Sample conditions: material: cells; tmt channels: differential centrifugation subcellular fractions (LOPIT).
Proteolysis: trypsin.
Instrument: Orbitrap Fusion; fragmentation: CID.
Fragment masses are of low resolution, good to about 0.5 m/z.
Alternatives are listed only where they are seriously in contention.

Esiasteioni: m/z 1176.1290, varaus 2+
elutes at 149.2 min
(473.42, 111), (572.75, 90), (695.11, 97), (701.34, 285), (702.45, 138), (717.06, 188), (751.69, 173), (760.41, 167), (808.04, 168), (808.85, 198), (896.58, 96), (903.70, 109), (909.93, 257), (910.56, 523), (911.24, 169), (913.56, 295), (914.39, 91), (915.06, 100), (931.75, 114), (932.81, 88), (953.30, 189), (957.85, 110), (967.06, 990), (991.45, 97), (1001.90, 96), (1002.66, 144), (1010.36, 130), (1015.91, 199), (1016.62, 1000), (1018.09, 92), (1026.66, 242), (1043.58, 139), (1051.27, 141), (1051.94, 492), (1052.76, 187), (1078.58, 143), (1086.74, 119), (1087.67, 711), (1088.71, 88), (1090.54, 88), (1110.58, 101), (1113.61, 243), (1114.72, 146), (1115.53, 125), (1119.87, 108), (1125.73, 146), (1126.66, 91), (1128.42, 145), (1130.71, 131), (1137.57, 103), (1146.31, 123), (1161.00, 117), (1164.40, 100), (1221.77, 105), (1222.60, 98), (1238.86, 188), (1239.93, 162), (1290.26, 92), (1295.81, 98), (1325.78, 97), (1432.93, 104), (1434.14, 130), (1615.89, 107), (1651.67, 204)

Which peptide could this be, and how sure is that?
[+229.1629]-SVGVEPDIVLGHSLGEIVAAC[+57.0215]
Match confidence: 0.99

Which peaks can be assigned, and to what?
473.42: b3, 701.34: b5 or y7-H2O, 913.56: b7, 914.39: b7 13C, 1018.09: y20(2+), 1026.66: b8, 1051.94: b19(2+), 1113.61: y11, 1114.72: y11 13C, 1125.73: b9, 1126.66: b9 13C, 1238.86: b10, 1239.93: b10 13C, 1295.81: b11, 1325.78: y13, 1432.93: b12